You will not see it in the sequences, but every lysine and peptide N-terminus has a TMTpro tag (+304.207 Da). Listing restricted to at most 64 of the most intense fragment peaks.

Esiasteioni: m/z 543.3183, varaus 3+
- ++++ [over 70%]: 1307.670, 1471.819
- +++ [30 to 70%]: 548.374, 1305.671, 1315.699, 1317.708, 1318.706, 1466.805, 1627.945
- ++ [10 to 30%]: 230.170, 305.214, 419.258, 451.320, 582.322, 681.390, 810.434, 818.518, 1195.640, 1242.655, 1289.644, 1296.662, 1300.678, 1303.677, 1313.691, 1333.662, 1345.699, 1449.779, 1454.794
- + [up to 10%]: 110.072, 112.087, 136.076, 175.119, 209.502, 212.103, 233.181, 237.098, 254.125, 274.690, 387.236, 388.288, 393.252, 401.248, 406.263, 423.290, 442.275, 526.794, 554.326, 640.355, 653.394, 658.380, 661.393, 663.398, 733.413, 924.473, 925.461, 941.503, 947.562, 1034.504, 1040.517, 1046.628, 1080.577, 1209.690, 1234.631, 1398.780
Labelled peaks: {"112.087": "R-NH3 immonium", "136.076": "Y immonium", "274.690": "y2²⁺", "305.214": "cleaved tag", "401.248": "y4-NH3²⁺", "419.258": "b1", "451.320": "y1", "548.374": "y2", "554.326": "a2", "582.322": "b2", "653.394": "a3", "681.390": "b3", "810.434": "b4", "818.518": "y4", "924.473": "b5", "947.562": "y5", "1046.628": "y6", "1080.577": "b6", "1209.690": "y7", "1627.945": "precursor"}
Suggested sequence: NYVENRPK
Certainty: 99%
Theoretical neutral mass: 1626.9339 Da
Precursor mass error: -0.5 ppm
Intensity explained: 26%
Backbone bonds with an ion: 7 of 7
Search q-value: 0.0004
Precursor neutral mass: 1626.933 Da
Residues whose order the peaks leave open: none

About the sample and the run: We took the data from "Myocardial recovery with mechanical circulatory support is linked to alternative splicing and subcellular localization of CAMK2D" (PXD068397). The analysed material came from Homo sapiens. Proteins were subjected to digestion with trypsin. Data acquired on Q Exactive HF-X. The peak lists were processed by MaxQuant, which moves fragments of known charge to their 1+ m/z.